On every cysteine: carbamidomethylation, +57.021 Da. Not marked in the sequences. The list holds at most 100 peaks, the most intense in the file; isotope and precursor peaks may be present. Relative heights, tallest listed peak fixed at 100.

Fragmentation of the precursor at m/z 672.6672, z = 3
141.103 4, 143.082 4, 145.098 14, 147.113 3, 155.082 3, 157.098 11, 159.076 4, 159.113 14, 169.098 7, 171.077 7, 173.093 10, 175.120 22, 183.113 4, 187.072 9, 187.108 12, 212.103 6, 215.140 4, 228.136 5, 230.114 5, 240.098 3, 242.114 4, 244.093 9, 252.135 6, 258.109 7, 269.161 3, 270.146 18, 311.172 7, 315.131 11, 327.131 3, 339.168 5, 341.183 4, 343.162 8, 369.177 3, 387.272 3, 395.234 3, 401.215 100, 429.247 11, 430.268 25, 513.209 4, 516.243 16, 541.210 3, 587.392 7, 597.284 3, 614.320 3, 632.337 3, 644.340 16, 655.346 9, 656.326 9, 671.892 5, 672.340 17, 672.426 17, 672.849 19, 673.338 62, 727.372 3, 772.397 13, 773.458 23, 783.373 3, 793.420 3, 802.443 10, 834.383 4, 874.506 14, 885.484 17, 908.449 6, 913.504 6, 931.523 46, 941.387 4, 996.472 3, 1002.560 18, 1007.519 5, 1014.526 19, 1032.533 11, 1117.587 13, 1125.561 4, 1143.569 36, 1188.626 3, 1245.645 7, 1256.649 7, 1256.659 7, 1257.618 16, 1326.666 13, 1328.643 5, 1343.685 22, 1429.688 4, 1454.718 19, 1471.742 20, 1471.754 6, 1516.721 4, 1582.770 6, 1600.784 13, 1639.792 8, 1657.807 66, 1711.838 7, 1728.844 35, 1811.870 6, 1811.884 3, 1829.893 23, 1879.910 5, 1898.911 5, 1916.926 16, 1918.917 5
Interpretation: VSTAGEQSLEELQKDPER
Reliability: secure, 99%
Chemical formula: C83H138N24O34
Calculated mass: 2014.9807 Da
Intensity explained: 54%
Bonds covered: 16 of 17
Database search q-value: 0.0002
Annotated peaks: 401.22 (y3); 1657.81 (y14); 1143.57 (y9); 1728.84 (y15); 1829.89 (y16); 1343.69 (y11); 175.12 (y1); 1471.74 (y12); 1454.72 (y12-NH3); 1014.53 (y8); 270.15 (b3-H2O); 885.48 (y7); 1916.93 (y17); 644.34 (y5); 516.24 (y4); 145.10 (TA-CO internal); 159.11 (a2); 772.40 (y6); 1600.78 (y13); 1326.67 (y11-NH3); 187.11 (b2); 315.13 (GEQ internal); 173.09 (TA internal); 187.07 (GE internal); 1639.79 (y14-H2O); 1256.65 (y10); 258.11 (EQ internal); 169.10 (b2-H2O); 212.10 (TAG-H2O internal); 1582.77 (y13-H2O); 230.11 (TAG internal); 1898.91 (y17-H2O); 159.08 (GE-CO internal); 1125.56 (y9-H2O); 341.18 (b4-H2O); 727.37 (y12-H2O++); 240.10 (EQ-H2O internal); 1811.88 (y16-H2O); 155.08 (TA-H2O internal)

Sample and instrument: The sample comes from Streptomyces rimosus subsp. rimosus. Sample details: material: cells. Proteins were subjected to digestion with trypsin. Acquisition was done on Q Exactive HF. Fragment m/z values are singly charged equivalents where a charge could be assigned, and as recorded otherwise.